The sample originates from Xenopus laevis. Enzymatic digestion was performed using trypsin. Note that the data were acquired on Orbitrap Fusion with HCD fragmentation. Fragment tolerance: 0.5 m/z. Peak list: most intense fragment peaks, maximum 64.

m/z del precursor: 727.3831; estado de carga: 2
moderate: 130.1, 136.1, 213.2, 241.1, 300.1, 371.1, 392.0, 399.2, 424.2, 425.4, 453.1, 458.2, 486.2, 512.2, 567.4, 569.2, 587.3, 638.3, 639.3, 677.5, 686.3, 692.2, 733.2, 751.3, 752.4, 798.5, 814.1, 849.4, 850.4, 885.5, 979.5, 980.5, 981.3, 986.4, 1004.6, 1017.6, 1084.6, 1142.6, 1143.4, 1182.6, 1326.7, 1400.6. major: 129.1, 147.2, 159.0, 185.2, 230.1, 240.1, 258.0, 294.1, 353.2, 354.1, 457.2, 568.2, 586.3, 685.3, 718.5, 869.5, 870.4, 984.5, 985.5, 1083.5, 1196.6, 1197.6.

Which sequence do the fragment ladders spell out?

Precursor m/z 727.3831 at 2+ works out to 1452.752 Da neutral mass.

Starting from water plus a proton (19.018), the y series reads from the C-terminus:
y1 147.2: +128.2 = K/Q
y2 294.1: +146.9 = F
y3 457.2: +163.1 = Y
y4 586.3: +129.1 = E
y5 685.3: +99.0 = V
y6 798.5: +113.2 = L/I
y7 869.5: +71.0 = A
y8 984.5: +115.0 = D
y9 1083.5: +99.0 = V
y10 1196.6: +113.1 = L/I
Mass difference, last y ion to MH+: 257.2 = perhaps A + W, or E + K/Q, or R + T (order unknown)

From a start of one proton (1.007), the b ions read from the N-terminal end:
b2 258.0: +257.0 = perhaps A + W, or E + K/Q, or R + T (order unknown)
b3 371.1: +113.1 = L/I

What the steps support is [257.0]LVDALVEYF(K/Q); they leave the rest open. L = Leu or Ile.

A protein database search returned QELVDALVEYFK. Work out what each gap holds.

QE accounts for the 257.0 gap (calc. 257.101).
Whole peptide: calculated 1452.750 Da, measured 1452.752.

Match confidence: very high
Interpreted peaks:
m/z 129.1: y1-H2O
m/z 136.1: Y immonium
m/z 147.2: y1
m/z 230.1: a2
m/z 240.1: b2-H2O
m/z 258.0: b2
m/z 294.1: y2
m/z 353.2: b3-H2O
m/z 354.1: b3-NH3
m/z 371.1: b3
m/z 453.1: b4-NH3
m/z 457.2: y3
m/z 458.2: y3 M+1
m/z 567.4: b5-H2O
m/z 568.2: b5-NH3 or y4-H2O
m/z 586.3: y4
m/z 587.3: y4 M+1
m/z 638.3: b6-H2O
m/z 639.3: b6-NH3
m/z 685.3: y5
m/z 686.3: y5 M+1
m/z 718.5: parent-H2O^2+
m/z 751.3: b7-H2O
m/z 752.4: b7-H2O M+1
m/z 798.5: y6
m/z 869.5: y7
m/z 870.4: y7 M+1
m/z 979.5: b9-H2O
m/z 984.5: y8
m/z 985.5: y8 M+1
m/z 1083.5: y9
m/z 1084.6: y9 M+1
m/z 1142.6: b10-H2O
m/z 1143.4: b10-H2O M+1
m/z 1196.6: y10